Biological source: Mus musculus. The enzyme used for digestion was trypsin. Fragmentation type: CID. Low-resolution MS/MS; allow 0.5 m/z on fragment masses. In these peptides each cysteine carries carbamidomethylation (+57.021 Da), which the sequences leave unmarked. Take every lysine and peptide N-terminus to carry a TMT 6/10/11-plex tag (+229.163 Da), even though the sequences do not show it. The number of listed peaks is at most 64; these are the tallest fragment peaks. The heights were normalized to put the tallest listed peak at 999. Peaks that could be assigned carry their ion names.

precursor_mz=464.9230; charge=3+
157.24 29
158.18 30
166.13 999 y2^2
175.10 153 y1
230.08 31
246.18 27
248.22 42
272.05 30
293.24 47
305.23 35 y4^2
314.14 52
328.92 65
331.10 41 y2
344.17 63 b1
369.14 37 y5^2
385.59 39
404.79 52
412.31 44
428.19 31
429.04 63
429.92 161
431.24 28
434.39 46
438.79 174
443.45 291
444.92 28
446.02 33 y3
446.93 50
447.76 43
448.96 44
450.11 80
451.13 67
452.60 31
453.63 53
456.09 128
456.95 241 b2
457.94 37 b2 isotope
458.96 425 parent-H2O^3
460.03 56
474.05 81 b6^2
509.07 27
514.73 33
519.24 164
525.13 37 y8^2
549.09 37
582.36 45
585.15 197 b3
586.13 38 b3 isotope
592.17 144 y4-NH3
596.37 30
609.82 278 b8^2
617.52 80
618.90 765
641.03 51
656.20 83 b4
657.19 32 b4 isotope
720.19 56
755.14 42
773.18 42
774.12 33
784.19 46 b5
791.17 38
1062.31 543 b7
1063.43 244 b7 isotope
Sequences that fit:
- NLQAQYDRR | 99%
Calculated mass: 1391.7473 Da; Mass error: -0.1 ppm; Matched intensity: 53%; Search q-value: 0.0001; Protein match: Vacuolar protein sorting-associated protein 33B (Vps33b, P59016); Position in protein: 307-315; Species: Mus musculus